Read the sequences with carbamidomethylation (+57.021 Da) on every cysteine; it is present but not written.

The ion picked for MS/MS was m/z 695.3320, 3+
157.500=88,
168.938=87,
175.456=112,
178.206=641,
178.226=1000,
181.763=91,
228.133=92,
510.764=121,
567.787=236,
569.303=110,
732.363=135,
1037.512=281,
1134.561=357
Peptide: NPMK(+114.04)AMYPGTFYFQFK [0.90]
PTMs: a diglycine remnant of ubiquitin on K4 | Error: +2.2 ppm | Explained intensity: 33% | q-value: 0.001 | Protein: DNA dC->dU-editing enzyme APOBEC-3C (APOBEC3C, Q9NRW3) | Taxon: Homo sapiens
Assigned peaks:
- 569.303: y4
- 732.363: y5 +Y
- 1037.512: y8 +GTF
- 1134.561: y9 +P
- 567.787: y9(2+)

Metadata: The material is from Homo sapiens. Experimental condition: strain: HEK293T; material: cells; genotype: mysterin RZ finger mutant (H4509A) overexpression; extract: K-ε-GG ubiquitin remnant peptide enrichment. Cleavage enzyme: trypsin. Spectra were acquired by HCD fragmentation; the instrument was Orbitrap Fusion Lumos.